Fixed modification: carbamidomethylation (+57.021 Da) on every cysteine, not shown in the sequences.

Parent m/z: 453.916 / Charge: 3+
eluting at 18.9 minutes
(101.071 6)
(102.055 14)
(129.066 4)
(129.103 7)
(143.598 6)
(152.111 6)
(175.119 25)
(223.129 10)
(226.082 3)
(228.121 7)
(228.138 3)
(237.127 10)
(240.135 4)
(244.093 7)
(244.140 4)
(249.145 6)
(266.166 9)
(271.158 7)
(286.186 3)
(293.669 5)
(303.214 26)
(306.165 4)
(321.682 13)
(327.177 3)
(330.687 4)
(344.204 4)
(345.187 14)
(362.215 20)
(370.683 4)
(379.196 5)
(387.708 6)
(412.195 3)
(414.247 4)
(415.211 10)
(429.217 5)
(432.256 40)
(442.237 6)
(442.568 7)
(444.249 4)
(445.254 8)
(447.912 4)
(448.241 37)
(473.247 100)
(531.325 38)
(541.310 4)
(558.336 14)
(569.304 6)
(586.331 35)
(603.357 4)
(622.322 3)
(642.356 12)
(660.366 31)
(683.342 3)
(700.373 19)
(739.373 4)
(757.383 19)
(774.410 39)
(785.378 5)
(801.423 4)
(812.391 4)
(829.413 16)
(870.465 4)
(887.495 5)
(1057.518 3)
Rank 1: RSTQLNEVEKR
How sure: almost certain
Elemental formula: C55H98N20O20
Theoretical neutral mass: 1358.7266 Da
Intensity explained: 85%
Bond coverage: 9 of 10
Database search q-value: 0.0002
From protein: Putative transmembrane protein (BN1205_095330, B6K8J1)
Position in protein: 3538-3548
Taxon: Toxoplasma gondii
Neutral mass: 1358.726 Da
Residues whose order the peaks leave open: R1-S2
Fragment matches: 101.07 = imm. Q, 102.06 = imm. E, 143.60 = y2-NH3²⁺, 152.11 = y2²⁺, 175.12 = y1, 226.08 = internal NE-H2O, 228.12 = b4-H2O²⁺, 237.13 = b4²⁺, 244.09 = internal NE, 244.14 = b2, 266.17 = y4²⁺, 286.19 = y2-NH3, 293.67 = b5²⁺, 303.21 = y2, 321.68 = y5-H2O²⁺, 327.18 = b3-H2O, 330.69 = y5²⁺, 345.19 = b3, 379.20 = y6-NH3²⁺, 387.71 = y6²⁺, 414.25 = y3-H2O, 415.21 = b7²⁺, 432.26 = y3, 444.25 = y7²⁺, 445.25 = a4, 447.91 = p-H2O³⁺, 448.24 = p-NH3³⁺, 473.25 = b4, 531.33 = y4, 558.34 = a5, 569.30 = b5-NH3, 586.33 = b5, 642.36 = y5-H2O, 660.37 = y5, 683.34 = b6-NH3, 700.37 = b6, 757.38 = y6-NH3, 774.41 = y6, 801.42 = a7, 812.39 = b7-NH3, 829.41 = b7, 870.47 = y7-NH3, 887.50 = y7, 1057.52 = b9

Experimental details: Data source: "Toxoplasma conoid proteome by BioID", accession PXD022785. Sample origin: Toxoplasma gondii RH. Sample conditions: strain: RH Δku80 TATi; material: tachyzoites; treatment: biotin; dose: 150 µM; time: 24 h; medium: ED1 medium in human foreskin fibroblasts; extract: streptavidin pulldown. Enzyme used for proteolysis: trypsin. The peptides were measured on Q Exactive.